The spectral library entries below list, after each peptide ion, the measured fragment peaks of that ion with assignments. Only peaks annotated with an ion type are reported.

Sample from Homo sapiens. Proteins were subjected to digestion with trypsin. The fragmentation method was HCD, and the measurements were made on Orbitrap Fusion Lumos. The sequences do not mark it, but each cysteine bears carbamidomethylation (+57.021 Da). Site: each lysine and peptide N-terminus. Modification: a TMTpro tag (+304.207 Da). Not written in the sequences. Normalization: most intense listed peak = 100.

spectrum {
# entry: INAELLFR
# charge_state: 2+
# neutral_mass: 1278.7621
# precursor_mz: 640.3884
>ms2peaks
[120.081, 24] <imm F>, [175.119, 80] <y1>,
[305.161, 23] <y2-NH3>, [305.214, 22] <intact tag>,
[322.187, 13] <y2>, [390.303, 18] <a1>,
[418.244, 13] <y3-NH3>, [418.299, 29] <b1>,
[428.214, 14] <internal-NAEL>, [532.342, 18] <b2>,
[548.356, 55] <y4>, [603.380, 25] <b3>,
[631.877, 13] <parent-NH3²⁺>, [732.422, 100] <b4>,
[748.435, 16] <y6>, [845.451, 13] <y7-NH3>,
[845.505, 61] <b5>, [862.478, 51] <y7>,
[958.590, 35] <b6>
}
Assignment confidence: almost certain

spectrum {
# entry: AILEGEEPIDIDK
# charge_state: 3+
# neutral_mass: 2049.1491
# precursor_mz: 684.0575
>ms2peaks
[183.149, 49] <internal-PI-CO>, [187.071, 12] <internal-EG>,
[211.144, 9] <internal-PI>, [298.103, 6] <internal-EGE-H2O>,
[305.215, 9] <intact tag>, [316.114, 6] <internal-EGE>,
[326.171, 71] <internal-PID>, [376.252, 27] <b1>,
[451.321, 57] <y1>, [489.336, 55] <b2>,
[502.802, 15] <y6²⁺>, [566.348, 94] <y2>,
[602.421, 55] <b3>, [679.432, 38] <y3>,
[731.463, 58] <b4>, [788.484, 36] <b5>,
[794.459, 84] <y4>, [889.532, 10] <y5-H2O>,
[907.543, 14] <y5>, [917.527, 57] <b6>,
[1004.595, 26] <y6>, [1018.575, 14] <a7>,
[1046.570, 100] <b7>
}
Assignment confidence: almost certain

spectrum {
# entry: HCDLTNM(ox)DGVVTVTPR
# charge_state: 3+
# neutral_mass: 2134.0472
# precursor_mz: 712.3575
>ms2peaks
[175.119, 6] <y1>, [255.145, 13] <y2-NH3>,
[272.172, 14] <y2>, [301.656, 6] <b2²⁺>,
[356.193, 5] <y3-NH3>, [359.170, 100] <b3²⁺>,
[373.220, 13] <y3>, [414.279, 8] <a1>,
[415.712, 15] <b4²⁺>, [442.275, 28] <b1>,
[457.231, 23] <b5-H2O²⁺>, [466.236, 7] <b5²⁺>,
[472.289, 11] <y4>, [514.252, 9] <b6-H2O²⁺>,
[523.258, 11] <b6²⁺>, [573.336, 42] <y5>,
[602.305, 7] <b2>, [654.289, 6] <b8²⁺>,
[672.405, 64] <y6>, [674.289, 6] <b9-NH3²⁺>,
[682.800, 8] <b9²⁺>, [717.333, 35] <b3>,
[771.474, 12] <y7>, [828.495, 42] <y8>,
[830.417, 18] <b4>, [913.454, 7] <b5-H2O>,
[931.465, 9] <b5>, [943.522, 32] <y9>,
[1026.559, 12] <y10-CH4SO>, [1045.509, 7] <b6>,
[1140.602, 14] <y11-CH4SO>, [1241.651, 7] <y12-CH4SO>
}
Assignment confidence: almost certain

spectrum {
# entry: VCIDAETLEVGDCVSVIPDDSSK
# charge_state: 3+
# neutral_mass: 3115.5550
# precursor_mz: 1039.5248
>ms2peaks
[243.134, 6] <internal-LE>, [333.086, 4] <internal-GDC>,
[344.181, 5] <internal-ETL>, [404.283, 9] <b1>,
[451.320, 15] <y1>, [476.749, 13] <y6²⁺>,
[538.352, 8] <y2>, [564.314, 7] <b2>,
[625.384, 17] <y3>, [677.398, 8] <b3>,
[740.412, 12] <y4>, [792.425, 17] <b4>,
[855.440, 7] <y5>, [863.461, 13] <b5>,
[934.482, 5] <y6-H2O>, [952.491, 100] <y6>,
[992.505, 25] <b6>, [1065.575, 26] <y7>,
[1075.542, 14] <b7-H2O>, [1093.552, 18] <b7>,
[1164.644, 4] <y8>, [1188.627, 5] <b8-H2O>,
[1189.629, 6] <b8-H2O isotope>, [1206.636, 12] <b8>,
[1251.677, 8] <y9>, [1335.680, 23] <b9>,
[1336.682, 25] <b9 isotope>, [1434.750, 9] <b10>,
[1435.751, 15] <b10 isotope>
}
Assignment confidence: almost certain